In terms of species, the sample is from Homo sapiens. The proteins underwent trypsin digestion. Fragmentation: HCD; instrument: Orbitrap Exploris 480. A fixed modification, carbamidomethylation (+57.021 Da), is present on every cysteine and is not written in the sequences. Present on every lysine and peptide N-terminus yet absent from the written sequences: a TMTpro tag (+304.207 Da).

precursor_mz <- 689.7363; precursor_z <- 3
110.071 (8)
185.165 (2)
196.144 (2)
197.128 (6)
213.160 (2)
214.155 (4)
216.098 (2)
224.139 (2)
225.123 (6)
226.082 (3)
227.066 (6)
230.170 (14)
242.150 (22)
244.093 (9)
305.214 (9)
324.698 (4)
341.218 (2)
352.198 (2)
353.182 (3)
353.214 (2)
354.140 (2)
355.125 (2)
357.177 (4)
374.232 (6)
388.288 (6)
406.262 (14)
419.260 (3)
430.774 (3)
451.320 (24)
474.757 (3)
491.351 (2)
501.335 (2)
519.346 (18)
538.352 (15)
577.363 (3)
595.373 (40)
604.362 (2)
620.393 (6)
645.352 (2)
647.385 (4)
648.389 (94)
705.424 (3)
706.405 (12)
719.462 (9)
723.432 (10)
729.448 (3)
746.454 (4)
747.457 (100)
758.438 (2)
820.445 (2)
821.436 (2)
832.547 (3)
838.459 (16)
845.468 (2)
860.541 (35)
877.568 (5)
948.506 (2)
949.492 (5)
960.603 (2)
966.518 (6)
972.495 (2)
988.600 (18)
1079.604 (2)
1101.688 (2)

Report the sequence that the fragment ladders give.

The neutral mass calculated from the precursor m/z 689.7363 and charge 3+ is 2066.187 Da.

From the C-terminus, the y series, with water plus one proton (19.018) as its origin:
y1 451.320: +432.302 = K(+304.21)
y2 538.352: +87.032 = S
y3 595.373: +57.021 = G
y4 723.432: +128.059 = Q
y5 838.459: +115.027 = D
y6 966.518: +128.059 = Q
y7 1079.604: +113.086 = L/I
What is left from the last y ion to MH+: 987.59 = a stretch of undetermined residues

From the N-terminus, the b series, with one proton (1.007) as its origin:
b1 406.262: +405.255 = T with the terminal +304.21
b2 519.346: +113.084 = L/I
b3 648.389: +129.043 = E
b4 747.457: +99.068 = V
b5 860.541: +113.084 = L/I
b6 988.600: +128.059 = Q
b7 1101.688: +113.088 = L/I

Calculated mass 2066.187 Da; matched peptide TIEVLQLQDQGSK. The steps do not tell L from I, so the letters chosen there are not shown by the ladders.

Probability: 0.99
Fragment matches:
451.32	y1
538.35	y2
595.37	y3
723.43	y4
838.46	y5
966.52	y6
1079.60	y7
406.26	b1
519.35	b2
648.39	b3
747.46	b4
860.54	b5
988.60	b6
1101.69	b7
577.36	y3-H2O
705.42	y4-H2O
706.41	y4-NH3
353.21	y4-H2O++
820.45	y5-H2O
821.44	y5-NH3
948.51	y6-H2O
949.49	y6-NH3
474.76	y6-H2O++
501.34	b2-H2O
729.45	b4-H2O
491.35	a2
620.39	a3
719.46	a4
832.55	a5
960.60	a6
185.17	internal-VL-CO
213.16	internal-VL
214.16	internal-LQ-CO
216.10	internal-QD-CO
242.15	internal-LQ
244.09	internal-QD
341.22	internal-VLQ
357.18	internal-LQD
305.21	whole tag